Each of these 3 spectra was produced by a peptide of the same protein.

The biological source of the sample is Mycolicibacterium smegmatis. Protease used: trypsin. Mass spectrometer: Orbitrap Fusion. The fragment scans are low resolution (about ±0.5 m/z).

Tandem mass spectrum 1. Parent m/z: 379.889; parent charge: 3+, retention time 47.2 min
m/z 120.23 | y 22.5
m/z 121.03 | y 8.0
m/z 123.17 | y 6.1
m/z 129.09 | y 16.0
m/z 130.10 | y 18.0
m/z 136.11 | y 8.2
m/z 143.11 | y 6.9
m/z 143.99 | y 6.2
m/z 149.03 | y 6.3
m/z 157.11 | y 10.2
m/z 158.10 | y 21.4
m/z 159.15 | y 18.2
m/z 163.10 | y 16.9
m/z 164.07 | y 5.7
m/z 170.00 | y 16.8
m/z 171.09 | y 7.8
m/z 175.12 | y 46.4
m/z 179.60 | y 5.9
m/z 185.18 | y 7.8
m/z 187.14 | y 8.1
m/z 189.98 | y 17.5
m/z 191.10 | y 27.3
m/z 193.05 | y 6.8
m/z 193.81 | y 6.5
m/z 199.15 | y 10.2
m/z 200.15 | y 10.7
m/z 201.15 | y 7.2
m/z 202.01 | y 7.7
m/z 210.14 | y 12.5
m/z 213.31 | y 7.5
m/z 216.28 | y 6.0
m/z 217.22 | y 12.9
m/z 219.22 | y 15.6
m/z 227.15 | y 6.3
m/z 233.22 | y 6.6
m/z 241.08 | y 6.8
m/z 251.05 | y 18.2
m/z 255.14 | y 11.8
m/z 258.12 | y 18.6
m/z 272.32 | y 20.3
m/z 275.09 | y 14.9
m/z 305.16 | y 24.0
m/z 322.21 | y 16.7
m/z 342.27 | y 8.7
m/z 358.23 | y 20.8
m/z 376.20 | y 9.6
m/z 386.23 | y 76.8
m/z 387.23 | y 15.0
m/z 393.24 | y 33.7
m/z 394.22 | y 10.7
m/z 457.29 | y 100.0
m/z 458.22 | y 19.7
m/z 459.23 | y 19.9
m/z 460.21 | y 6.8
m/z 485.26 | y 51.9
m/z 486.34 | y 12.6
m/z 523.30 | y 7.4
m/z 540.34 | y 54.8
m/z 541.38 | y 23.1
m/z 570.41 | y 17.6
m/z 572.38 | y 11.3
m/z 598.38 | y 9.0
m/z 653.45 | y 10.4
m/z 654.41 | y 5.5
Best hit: RTQVLFAFR, confident, 99%
Fragment ions: 120.23 (Imm-F) | 129.09 (a1) | 157.11 (y1-H2O) | 158.10 (y1-NH3) | 175.12 (y1) | 241.08 (b2-NH3) | 258.12 (b2) | 305.16 (y2-NH3) | 322.21 (y2) | 358.23 (a3) | 376.20 (y3-NH3) | 386.23 (b3) | 387.23 (b3 iso1) | 393.24 (y3) | 394.22 (y3 iso1) | 485.26 (b4) | 486.34 (b4 iso1) | 523.30 (y4-NH3) | 540.34 (y4) | 541.38 (y4 iso1) | 598.38 (b5) | 653.45 (y5) | 654.41 (y5 iso1)

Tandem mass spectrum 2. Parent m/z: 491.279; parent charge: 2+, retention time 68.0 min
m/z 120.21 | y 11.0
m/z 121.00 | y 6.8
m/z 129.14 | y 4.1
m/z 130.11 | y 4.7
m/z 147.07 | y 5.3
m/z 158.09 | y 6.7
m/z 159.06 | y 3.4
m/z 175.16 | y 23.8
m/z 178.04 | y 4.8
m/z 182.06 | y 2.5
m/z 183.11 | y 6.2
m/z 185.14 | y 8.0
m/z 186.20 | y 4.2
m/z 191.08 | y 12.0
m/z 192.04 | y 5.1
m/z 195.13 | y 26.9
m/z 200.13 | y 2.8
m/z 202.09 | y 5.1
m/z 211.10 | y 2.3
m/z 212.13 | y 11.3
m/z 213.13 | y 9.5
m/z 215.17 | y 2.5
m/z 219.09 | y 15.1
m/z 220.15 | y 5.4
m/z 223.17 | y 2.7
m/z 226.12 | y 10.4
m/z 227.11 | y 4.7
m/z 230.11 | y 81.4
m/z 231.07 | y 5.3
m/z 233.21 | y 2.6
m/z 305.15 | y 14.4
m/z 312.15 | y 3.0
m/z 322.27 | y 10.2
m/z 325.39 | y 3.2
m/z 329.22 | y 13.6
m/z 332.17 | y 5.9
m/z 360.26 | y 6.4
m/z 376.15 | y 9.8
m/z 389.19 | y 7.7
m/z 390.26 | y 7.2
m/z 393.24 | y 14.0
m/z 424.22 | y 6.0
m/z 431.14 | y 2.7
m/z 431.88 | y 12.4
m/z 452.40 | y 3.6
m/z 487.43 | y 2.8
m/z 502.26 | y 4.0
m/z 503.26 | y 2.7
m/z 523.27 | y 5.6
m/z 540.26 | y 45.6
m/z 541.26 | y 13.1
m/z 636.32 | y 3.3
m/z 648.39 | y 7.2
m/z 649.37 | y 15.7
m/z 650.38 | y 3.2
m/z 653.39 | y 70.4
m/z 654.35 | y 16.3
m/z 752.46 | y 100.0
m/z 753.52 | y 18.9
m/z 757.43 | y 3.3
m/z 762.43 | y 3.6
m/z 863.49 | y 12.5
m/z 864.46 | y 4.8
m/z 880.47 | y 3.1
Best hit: TQVLFAFR, confident, 99%
Fragment ions: 120.21 (Imm-F) | 158.09 (y1-NH3) | 175.16 (y1) | 202.09 (a2) | 212.13 (b2-H2O) | 230.11 (b2) | 305.15 (y2-NH3) | 312.15 (b3-NH3) | 322.27 (y2) | 329.22 (b3) | 376.15 (y3-NH3) | 393.24 (y3) | 424.22 (b4-H2O) | 523.27 (y4-NH3) | 540.26 (y4) | 541.26 (y4 iso1) | 636.32 (y5-NH3) | 653.39 (y5) | 654.35 (y5 iso1) | 752.46 (y6) | 753.52 (y6 iso1) | 863.49 (y7-NH3) | 864.46 (y7-NH3 iso1) | 880.47 (y7)

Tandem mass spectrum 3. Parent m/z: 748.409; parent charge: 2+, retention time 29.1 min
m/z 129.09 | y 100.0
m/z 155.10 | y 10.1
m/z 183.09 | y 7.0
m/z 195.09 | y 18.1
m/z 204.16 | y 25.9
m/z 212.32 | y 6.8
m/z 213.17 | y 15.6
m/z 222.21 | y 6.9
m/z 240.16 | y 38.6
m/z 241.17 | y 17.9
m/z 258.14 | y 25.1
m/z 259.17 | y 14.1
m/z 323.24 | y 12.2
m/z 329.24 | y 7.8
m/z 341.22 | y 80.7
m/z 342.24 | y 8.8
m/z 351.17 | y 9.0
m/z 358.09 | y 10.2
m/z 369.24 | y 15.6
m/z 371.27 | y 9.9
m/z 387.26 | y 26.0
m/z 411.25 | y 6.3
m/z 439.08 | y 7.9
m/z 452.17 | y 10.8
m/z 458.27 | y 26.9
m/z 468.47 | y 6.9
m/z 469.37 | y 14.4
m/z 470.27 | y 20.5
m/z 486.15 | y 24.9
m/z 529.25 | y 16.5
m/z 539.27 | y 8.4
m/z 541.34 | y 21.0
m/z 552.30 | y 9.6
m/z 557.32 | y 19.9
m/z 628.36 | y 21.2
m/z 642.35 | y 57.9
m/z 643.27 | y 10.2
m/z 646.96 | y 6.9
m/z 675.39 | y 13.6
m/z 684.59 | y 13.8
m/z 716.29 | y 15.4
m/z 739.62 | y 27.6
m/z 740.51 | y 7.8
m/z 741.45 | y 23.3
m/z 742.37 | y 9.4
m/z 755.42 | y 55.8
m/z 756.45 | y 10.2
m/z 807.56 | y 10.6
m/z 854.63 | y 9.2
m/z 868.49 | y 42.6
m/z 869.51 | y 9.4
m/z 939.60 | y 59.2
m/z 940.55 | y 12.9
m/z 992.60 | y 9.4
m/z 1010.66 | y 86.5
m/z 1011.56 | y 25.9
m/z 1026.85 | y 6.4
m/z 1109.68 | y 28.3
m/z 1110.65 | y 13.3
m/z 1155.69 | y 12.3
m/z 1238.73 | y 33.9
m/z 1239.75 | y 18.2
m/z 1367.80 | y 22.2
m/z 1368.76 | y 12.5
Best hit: KEEVAAIITAEHGK, confident, 99%
Fragment ions: 129.09 (y1-H2O) | 204.16 (y2) | 240.16 (b2-H2O) | 258.14 (b2) | 323.24 (y3-H2O) | 341.22 (y3) | 369.24 (b3-H2O) | 371.27 (b7^2) | 387.26 (b3) | 452.17 (y4-H2O) | 458.27 (a4) | 468.47 (b4-H2O) | 469.37 (b4-NH3 or b9-H2O^2) | 470.27 (y4) | 486.15 (b4) | 529.25 (a5) | 539.27 (b5-H2O) | 541.34 (y5) | 557.32 (b5) | 628.36 (b6) | 642.35 (y6) | 643.27 (y6 iso1) | 646.96 (b12^2) | 675.39 (b13^2 or y13-H2O^2) | 684.59 (y13^2) | 739.62 (precursor-H2O^2) | 741.45 (b7) | 742.37 (b7 iso1) | 755.42 (y7) | 756.45 (y7 iso1) | 854.63 (b8) | 868.49 (y8) | 869.51 (y8 iso1) | 939.60 (y9) | 940.55 (y9 iso1) | 992.60 (y10-H2O) | 1010.66 (y10) | 1011.56 (y10 iso1) | 1109.68 (y11) | 1110.65 (y11 iso1) | 1155.69 (b11) | 1238.73 (y12) | 1239.75 (y12 iso1) | 1367.80 (y13) | 1368.76 (y13 iso1)

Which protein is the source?
methylmalonate-semialdehyde dehydrogenase (CoA acylating) (MSMEI_2387, I7FBH2).

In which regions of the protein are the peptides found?
RTQVLFAFR (66-74), TQVLFAFR (67-74), KEEVAAIITAEHGK (81-94).

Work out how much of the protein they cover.
The protein has 497 residues and they cover 23 of them (5%).